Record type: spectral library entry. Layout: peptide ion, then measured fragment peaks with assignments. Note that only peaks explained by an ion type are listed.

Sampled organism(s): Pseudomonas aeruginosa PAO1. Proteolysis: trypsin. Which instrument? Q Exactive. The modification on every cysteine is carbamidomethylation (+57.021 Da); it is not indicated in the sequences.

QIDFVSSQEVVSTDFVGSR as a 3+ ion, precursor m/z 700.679
175.12  268 <y1>
214.15  166 <a2>
242.15  61 <b2>
319.17  209 <y3>
340.15  63 <b3-NH3>
357.18  57 <b3>
362.17  133 <int DFV>
432.17  59 <int SSQE>
487.22  124 <b4-NH3>
504.24  164 <b4>
565.31  412 <y5>
585.30  109 <b5-H2O>
603.31  152 <b5>
672.33  58 <b6-H2O>
680.33  174 <y6>
781.38  247 <y7>
850.40  158 <y8-H2O>
868.41  999 <y8>
905.43  59 <b8>
967.48  661 <y9>
1016.47  61 <b9-H2O>
1034.48  135 <b9>
1066.55  137 <y10>
Confidence: 99%

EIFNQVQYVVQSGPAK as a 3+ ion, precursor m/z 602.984
171.15  64 <int VV-CO>
199.14  50 <int VV>
200.14  66 <y2-H2O>
201.12  67 <y2-NH3>
215.14  434 <a2>
218.15  50 <y2>
225.12  68 <b2-H2O>
228.13  199 <int QV>
242.11  71 <int SGP>
243.11  220 <int NQ>
243.13  159 <b2>
262.12  238 <int FN>
285.15  49 <y6-H2O^2+>
292.13  61 <int QY>
313.15  58 <int SGPA>
315.20  359 <y3>
342.18  89 <int NQV>
372.23  435 <y4>
459.26  671 <y5>
486.24  77 <b4-H2O>
489.25  79 <int FNQV>
503.26  69 <int IFNQ>
504.25  97 <b4>
522.27  51 <y14^3+>
529.79  58 <y10-H2O^2+>
569.30  149 <y6-H2O>
570.29  370 <y6-NH3>
587.31  423 <y6>
614.29  283 <b5-H2O>
632.30  265 <b5>
686.38  999 <y7>
713.36  155 <b6-H2O>
731.37  99 <b6>
785.45  380 <y8>
842.41  78 <b7-NH3>
859.43  73 <b7>
948.51  419 <y9>
1059.55  130 <y10-NH3>
1076.57  150 <y10>
Confidence: 99%